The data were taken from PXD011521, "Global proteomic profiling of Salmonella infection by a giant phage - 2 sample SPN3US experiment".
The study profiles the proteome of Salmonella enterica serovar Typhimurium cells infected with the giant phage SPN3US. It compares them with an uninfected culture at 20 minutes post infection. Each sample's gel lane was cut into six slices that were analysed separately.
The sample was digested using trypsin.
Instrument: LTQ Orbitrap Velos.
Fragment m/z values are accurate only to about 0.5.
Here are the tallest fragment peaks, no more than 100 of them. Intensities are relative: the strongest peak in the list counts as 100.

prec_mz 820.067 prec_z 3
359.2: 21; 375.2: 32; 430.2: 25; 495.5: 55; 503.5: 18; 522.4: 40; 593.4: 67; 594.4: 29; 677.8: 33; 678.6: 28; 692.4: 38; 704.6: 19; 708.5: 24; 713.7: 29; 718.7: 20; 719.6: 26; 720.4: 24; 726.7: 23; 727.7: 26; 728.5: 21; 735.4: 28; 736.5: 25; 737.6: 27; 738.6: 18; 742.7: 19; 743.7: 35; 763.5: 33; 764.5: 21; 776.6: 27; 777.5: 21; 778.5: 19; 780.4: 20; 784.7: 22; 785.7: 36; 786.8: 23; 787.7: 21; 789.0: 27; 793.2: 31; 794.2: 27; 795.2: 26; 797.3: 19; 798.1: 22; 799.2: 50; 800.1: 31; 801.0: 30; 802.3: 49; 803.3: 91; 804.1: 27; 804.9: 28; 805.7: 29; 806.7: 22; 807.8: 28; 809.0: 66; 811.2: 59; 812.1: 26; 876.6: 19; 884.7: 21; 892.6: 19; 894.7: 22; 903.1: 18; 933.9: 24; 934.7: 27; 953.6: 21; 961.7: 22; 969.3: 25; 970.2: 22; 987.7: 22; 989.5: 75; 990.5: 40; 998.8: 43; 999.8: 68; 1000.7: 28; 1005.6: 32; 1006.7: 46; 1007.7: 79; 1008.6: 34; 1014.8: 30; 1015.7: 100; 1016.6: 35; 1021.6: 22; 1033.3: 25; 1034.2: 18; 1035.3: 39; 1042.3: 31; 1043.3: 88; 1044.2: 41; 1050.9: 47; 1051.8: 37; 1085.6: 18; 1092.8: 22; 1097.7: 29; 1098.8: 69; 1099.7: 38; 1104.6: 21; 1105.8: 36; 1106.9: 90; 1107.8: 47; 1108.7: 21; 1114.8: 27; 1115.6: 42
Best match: (+27.99)-MVMAPIFHVNADDPEAVAFVTR
Assignment confidence: moderate
Measured neutral mass: 2457.179 Da
Peak annotations: 375.2 (y3), 522.4 (y4), 593.4 (y5), 692.4 (y6), 763.5 (y7), 892.6 (y8), 989.5 (y9), 1104.6 (y10), 894.7 (y16^2), 999.8 (y18^2), 1035.3 (y19^2), 677.8 (b12^2), 735.4 (b13^2), 969.3 (b18^2), 594.4 (y5+i), 764.5 (y7+i), 990.5 (y9+i)